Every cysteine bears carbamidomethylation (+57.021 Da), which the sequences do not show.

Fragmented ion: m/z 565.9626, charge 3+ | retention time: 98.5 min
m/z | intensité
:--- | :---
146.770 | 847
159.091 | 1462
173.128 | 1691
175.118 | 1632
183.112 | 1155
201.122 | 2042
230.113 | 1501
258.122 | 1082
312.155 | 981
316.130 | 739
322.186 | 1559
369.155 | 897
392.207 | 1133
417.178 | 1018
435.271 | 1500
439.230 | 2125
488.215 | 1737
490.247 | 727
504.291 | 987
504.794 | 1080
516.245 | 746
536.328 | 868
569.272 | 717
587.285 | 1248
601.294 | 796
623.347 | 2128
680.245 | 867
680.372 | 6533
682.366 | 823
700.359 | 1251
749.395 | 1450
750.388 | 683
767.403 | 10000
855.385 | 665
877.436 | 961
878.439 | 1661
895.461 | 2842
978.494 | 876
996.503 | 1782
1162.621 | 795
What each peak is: imm. W = 159.091 | a2 = 173.128 | y1 = 175.118 | b2-H2O = 183.112 | b2 = 201.122 | internal TQ = 230.113 | internal WA = 258.122 | b3-H2O = 312.155 | internal EW = 316.130 | y2 = 322.186 | internal TEW = 417.178 | y3 = 435.271 | y8-H2O^2 = 439.230 | internal TEWA = 488.215 | y9-NH3^2 = 490.247 | b4 = 516.245 | b5-H2O = 569.272 | b5 = 587.285 | y5 = 623.347 | y6 = 680.372 | b6 = 700.359 | y7-H2O = 749.395 | y7 = 767.403 | y8-NH3 = 878.439 | y8 = 895.461 | y9-H2O = 978.494 | y9 = 996.503 | y11-H2O = 1162.621
Leading candidate: VTEWALTQSGSTLFR
Match confidence: 99%
Mods: none
Precursor mass error: +1.9 ppm
Bond coverage: 11 of 14
Order not fixed by the main ion series: V1-T2, E3-W4, S11-T12

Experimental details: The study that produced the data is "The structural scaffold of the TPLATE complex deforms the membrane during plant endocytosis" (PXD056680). Source species: Arabidopsis thaliana. Digestion enzyme: trypsin.